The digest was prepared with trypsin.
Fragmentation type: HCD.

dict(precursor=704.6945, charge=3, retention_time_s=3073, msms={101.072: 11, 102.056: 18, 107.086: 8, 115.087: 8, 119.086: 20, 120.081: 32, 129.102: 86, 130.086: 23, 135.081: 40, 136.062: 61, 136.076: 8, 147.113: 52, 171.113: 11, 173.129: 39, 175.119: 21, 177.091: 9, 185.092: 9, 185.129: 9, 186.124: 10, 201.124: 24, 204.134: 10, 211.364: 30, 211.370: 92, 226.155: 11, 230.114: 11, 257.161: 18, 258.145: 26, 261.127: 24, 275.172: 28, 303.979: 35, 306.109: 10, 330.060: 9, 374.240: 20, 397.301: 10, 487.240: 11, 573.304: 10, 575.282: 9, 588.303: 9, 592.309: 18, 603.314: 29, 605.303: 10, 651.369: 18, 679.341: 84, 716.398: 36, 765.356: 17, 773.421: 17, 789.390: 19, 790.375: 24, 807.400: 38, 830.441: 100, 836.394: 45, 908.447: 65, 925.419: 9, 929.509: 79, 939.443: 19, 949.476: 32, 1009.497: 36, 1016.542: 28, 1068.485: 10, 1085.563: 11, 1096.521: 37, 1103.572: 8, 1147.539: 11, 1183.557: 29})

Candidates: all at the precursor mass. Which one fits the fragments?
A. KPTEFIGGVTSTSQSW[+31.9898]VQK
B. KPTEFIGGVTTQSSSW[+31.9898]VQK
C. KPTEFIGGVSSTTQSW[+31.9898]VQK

(C)

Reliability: 0.90
Interpreted peaks: b(8) at 830.441, y(1)-H2O at 129.102, y(5) at 679.341, b(9) at 929.509, y(7) at 908.447, y(1) at 147.113, y(6) at 807.400, y(9) at 1096.521, b(6) at 716.398, y(8) at 1009.497, immonium F at 120.081, y(10) at 1183.557, b(5) at 603.314, b(10) at 1016.542, y(2) at 275.172, y(2)-NH3 at 258.145, y(6)-NH3 at 790.375, y(1)-NH3 at 130.086, y(3) at 374.240, y(6)-H2O at 789.390, y(2)-H2O at 257.161, y(4) at 592.309, immonium E at 102.056, b(7) at 773.421, b(2) at 226.155, internal-TQ at 230.114, immonium Q at 101.072, internal-IG at 171.113, b(11)-H2O at 1085.563, internal-SW[+31.9898] at 306.109, internal-PTEFI at 588.303, y(4)-NH3 at 575.282, b(11) at 1103.572